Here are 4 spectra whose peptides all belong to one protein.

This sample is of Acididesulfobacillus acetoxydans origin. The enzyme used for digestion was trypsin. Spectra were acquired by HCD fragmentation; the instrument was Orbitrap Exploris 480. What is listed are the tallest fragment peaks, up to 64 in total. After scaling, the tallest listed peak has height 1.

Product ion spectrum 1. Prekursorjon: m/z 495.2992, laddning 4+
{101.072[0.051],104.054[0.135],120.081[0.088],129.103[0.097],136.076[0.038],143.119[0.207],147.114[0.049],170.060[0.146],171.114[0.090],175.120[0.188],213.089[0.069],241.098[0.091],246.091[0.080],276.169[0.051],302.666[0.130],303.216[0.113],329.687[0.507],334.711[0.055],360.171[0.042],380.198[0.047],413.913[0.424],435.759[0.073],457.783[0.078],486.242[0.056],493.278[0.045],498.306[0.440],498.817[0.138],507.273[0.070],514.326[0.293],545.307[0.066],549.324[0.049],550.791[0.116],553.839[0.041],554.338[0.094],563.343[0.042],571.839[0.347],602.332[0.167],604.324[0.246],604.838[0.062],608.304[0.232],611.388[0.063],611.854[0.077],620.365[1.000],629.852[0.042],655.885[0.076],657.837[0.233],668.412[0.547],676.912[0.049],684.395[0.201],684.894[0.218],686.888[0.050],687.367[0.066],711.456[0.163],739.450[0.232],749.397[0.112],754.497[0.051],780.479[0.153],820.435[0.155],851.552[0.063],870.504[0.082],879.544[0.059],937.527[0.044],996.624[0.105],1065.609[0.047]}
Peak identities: y1 +R = 175.120 | y2 +K = 303.216 | y7²⁺ = 457.783 | y8²⁺ +I = 514.326 | y9²⁺ +D = 571.839 | y10²⁺ +P = 620.365 | y10³⁺ = 413.913 | y11²⁺ +A = 655.885 | y12²⁺ +G = 684.395 | b4 = 498.306 | b5 +L = 611.388 | b6 +G = 668.412 | b6²⁺ = 334.711 | b7 +A = 739.450 | y10-NH3²⁺ = 611.854 | a7 = 711.456 | int LG-CO = 143.119 | int LG = 171.114 | int PD = 213.089 | y12²⁺ 13C = 684.894
Best candidate: RLLDLGAPDIIVRNEKR
Certainty: 0.99
Alternatives: none
Likely also present: ISVRVPAGVPFQGR/3 at m/z 494.96, with y4 = 507.273 | y5 = 604.324 | b8 = 780.479 | b9 = 879.544

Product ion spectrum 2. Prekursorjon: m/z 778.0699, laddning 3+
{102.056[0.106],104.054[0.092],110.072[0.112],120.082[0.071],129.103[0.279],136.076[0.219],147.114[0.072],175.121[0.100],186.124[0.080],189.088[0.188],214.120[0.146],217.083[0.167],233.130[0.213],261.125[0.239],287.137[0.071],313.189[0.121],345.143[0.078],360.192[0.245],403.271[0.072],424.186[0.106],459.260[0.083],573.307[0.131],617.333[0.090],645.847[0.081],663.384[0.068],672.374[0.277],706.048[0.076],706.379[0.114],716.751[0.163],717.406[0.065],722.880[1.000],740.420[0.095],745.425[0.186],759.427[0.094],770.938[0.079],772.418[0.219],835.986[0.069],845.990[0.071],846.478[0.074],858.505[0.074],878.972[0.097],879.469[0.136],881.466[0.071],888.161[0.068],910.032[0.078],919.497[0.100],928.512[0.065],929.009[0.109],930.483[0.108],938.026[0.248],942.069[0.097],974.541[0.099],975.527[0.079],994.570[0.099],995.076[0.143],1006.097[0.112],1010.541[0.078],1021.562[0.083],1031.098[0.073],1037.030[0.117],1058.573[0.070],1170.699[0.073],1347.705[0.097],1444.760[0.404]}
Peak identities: y1 +K = 147.114 | y4 +AGK = 403.271 | y7 +NEV = 745.425 | y8 +I = 858.505 | y9 +Y = 1021.562 | y11²⁺ +PD = 617.333 | y12²⁺ +G = 645.847 | y13 +G = 1347.705 | y14 +P = 1444.760 | y14²⁺ = 722.880 | y15²⁺ +V = 772.418 | y17²⁺ +VN = 878.972 | y18²⁺ +V = 928.512 | y20²⁺ +PY = 1058.573 | y20³⁺ = 706.048 | b2 +SE = 217.083 | y1-H2O = 129.103 | y18-H2O²⁺ = 919.497 | a2 = 189.088 | int VVN = 313.189 | int PYV = 360.192 | int PGGPD = 424.186 | int PYVVN = 573.307 | int PYVVNV = 672.374 | imm(E) = 102.056 | imm(Y) = 136.076 | y20³⁺ 13C = 706.379 | y17²⁺ 13C = 879.469 | y18²⁺ 13C = 929.009
Best candidate: SEPYVVNVPGGPDYINEVAGKK
Certainty: 0.99
Alternatives: none

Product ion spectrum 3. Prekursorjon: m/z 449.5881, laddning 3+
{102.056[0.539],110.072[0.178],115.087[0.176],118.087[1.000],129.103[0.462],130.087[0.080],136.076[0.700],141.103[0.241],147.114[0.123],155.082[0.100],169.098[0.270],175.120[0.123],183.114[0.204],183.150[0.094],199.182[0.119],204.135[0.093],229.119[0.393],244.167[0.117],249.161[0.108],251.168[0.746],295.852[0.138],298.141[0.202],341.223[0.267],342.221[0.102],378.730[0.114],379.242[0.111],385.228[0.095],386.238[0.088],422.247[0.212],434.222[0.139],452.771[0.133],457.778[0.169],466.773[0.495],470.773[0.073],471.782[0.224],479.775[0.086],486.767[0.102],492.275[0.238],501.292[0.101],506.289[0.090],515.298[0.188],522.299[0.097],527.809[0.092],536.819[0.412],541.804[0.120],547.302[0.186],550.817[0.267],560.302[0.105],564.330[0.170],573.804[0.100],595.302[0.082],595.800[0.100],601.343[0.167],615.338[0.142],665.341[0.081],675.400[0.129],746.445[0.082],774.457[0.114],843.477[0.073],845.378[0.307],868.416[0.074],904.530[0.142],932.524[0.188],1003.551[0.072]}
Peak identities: y1 +V = 118.087 | b3 +YRN = 434.222 | b4 +L = 547.302 | b5 +K = 675.400 | b6 +V = 774.457 | b8 +SA = 932.524 | b8²⁺ = 466.773 | b9²⁺ +P = 515.298 | b10²⁺ +A = 550.817 | b11²⁺ +E = 615.338 | y2-H2O = 229.119 | b6-H2O²⁺ = 378.730 | b7-H2O = 843.477 | b7-H2O²⁺ = 422.247 | b9-H2O²⁺ = 506.289 | b10-H2O²⁺ = 541.804 | int PAE = 298.141 | int KVSA = 386.238 | imm(E) = 102.056 | imm(Y) = 136.076
Best candidate: YRNLKVSAPAEV
Certainty: 0.99
Alternatives: none

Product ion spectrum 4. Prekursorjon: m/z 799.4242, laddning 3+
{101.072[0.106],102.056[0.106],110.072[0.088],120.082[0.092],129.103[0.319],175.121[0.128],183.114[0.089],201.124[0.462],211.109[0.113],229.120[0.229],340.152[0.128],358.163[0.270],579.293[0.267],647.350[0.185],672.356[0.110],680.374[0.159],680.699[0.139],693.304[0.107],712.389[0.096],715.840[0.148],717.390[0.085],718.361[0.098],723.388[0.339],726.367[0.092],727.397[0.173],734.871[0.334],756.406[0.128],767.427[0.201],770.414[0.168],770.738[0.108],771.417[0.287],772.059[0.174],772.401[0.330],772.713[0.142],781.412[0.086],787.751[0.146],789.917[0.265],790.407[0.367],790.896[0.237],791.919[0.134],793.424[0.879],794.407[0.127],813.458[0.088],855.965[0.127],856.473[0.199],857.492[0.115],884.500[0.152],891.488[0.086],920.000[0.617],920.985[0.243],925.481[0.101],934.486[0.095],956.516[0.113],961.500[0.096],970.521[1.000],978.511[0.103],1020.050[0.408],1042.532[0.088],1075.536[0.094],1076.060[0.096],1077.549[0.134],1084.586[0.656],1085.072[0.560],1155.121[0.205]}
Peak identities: y1 +R = 175.121 | y5 = 579.293 | y7 +TI = 793.424 | y12²⁺ = 727.397 | y13²⁺ +E = 791.919 | y14²⁺ +K = 855.965 | y15²⁺ +A = 891.488 | y16²⁺ +G = 920.000 | y17²⁺ +T = 970.521 | y18²⁺ +V = 1020.050 | y18³⁺ = 680.374 | y19²⁺ +E = 1084.586 | y19³⁺ = 723.388 | y20³⁺ +V = 756.406 | b2 +EV = 229.120 | b3 +E = 358.163 | y19-NH3²⁺ = 1076.060 | b2-H2O = 211.109 | b3-H2O = 340.152 | a1 = 102.056 | a2 = 201.124 | y14²⁺ 13C = 856.473
Best candidate: EVEVTGAKEERIVYTIPYGSR
Certainty: 0.99
Alternatives: none

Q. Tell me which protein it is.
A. DNA-directed RNA polymerase subunit beta' (rpoC, A0A8S0WLQ8).

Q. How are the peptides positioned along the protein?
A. RLLDLGAPDIIVRNEKR (270-286), SEPYVVNVPGGPDYINEVAGKK (564-585), EVEVTGAKEERIVYTIPYGSR (954-974), YRNLKVSAPAEV (1145-1156).

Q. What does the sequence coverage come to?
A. In residues: 72 of 1156, or 6%.